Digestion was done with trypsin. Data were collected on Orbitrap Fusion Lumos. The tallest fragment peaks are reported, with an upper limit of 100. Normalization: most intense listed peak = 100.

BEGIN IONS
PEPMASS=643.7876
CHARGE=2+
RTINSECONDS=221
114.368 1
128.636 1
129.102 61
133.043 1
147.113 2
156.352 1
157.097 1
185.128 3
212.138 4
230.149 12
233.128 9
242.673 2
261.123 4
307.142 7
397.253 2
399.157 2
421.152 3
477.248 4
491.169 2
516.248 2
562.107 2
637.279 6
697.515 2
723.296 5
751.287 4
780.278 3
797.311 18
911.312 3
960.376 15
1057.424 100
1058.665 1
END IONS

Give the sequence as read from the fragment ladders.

The precursor appears at m/z 643.7876 with charge 2+; its neutral mass is 1285.561 Da.

Take water plus a proton (19.018) as the start and read the y series from the C-terminus:
y1 147.113: +128.095 = K
y2 307.142: +160.029 = C(+57.02)
y4 477.248: +170.106 = a gap that may be A + V, or G + L/I (this step gives no order)
y5 637.279: +160.031 = C(+57.02)
y6 797.311: +160.032 = C(+57.02)
y7 960.376: +163.065 = Y
y8 1057.424: +97.048 = P
From the last y ion up to MH+: 229.14 = a gap that may be K + T (this step gives no order)

Reading, N- to C-terminus: [229.14 Da]PYC[+57.0215]C[+57.0215][170.106 Da]C[+57.0215]K (unresolved stretches are given as masses).

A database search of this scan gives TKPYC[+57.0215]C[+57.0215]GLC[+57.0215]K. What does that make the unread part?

- TK: calculated 229.143, observed 229.14
- GL: calculated 170.106, observed 170.106
Whole peptide: calculated 1285.562 Da, measured 1285.561.

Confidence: secure
Annotation: y1-H2O 129.10, immonium C(cam) 133.04, y1 147.11, b2-H2O 212.14, b2 230.15, PY-CO internal 233.13, PY internal 261.12, y2 307.14, y6²⁺ 399.16, PYC[+57.0215] internal 421.15, y4 477.25, y5 637.28, PYC[+57.0215]C[+57.0215]GL internal 751.29, y6-NH3 780.28, y6 797.31, y7 960.38, y8 1057.42